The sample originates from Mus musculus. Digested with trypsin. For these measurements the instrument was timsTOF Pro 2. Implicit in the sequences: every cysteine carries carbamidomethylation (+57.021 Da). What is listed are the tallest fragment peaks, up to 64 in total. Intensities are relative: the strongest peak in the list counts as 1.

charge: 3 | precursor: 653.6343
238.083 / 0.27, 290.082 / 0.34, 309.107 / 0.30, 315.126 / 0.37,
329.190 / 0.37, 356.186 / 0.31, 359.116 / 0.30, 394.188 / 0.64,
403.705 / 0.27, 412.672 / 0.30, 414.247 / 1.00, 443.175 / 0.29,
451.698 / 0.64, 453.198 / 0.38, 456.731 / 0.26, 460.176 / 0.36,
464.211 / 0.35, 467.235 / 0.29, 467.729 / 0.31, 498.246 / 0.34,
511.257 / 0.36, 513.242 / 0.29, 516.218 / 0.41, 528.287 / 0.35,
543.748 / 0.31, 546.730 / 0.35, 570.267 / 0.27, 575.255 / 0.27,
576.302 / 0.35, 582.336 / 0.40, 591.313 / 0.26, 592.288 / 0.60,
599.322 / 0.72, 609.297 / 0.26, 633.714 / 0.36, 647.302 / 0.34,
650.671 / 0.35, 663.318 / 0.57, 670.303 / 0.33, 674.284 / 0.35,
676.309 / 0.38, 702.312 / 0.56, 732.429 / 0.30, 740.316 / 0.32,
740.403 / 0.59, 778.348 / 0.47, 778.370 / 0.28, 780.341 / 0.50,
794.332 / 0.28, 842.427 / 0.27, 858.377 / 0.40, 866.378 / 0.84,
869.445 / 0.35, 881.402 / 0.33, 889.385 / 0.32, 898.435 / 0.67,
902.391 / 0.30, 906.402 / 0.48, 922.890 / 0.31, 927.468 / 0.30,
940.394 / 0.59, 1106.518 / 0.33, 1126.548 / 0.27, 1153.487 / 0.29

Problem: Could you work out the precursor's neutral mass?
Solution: Taking the proton mass 1.00728 off the m/z and then multiplying by 3 gives 1957.881 Da.

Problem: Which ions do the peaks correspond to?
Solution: 592.29 y5 | 663.32 y6 +A | 778.35 y7 +D | 906.40 y8 +Q | 1106.52 y10 +SI | 702.31 y12++ +HC | 866.38 y15++ +QAE | 356.19 b3 +VQQ | 940.39 b8 | 329.19 y3-CH4SO | 528.29 y5-CH4SO | 575.26 y5-NH3 | 599.32 y6-CH4SO | 889.39 y8-NH3 | 676.31 b6-NH3 | 315.13 QDA internal

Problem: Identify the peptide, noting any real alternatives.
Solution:
1. VQQAEHCSIQDAQAAM[Oxidation]R [confident, 99%]

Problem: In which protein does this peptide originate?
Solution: RNA exonuclease 4 (Rexo4, Q6PAQ4), residues 386 to 402.

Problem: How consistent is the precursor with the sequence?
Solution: Computed m/z 653.6318, giving +3.9 ppm error.

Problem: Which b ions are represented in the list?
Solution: b3 and b8.

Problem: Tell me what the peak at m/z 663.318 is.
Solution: The ion y6 accounts for m/z 663.318: the last 6 residues (AQAAMR), charge 1+.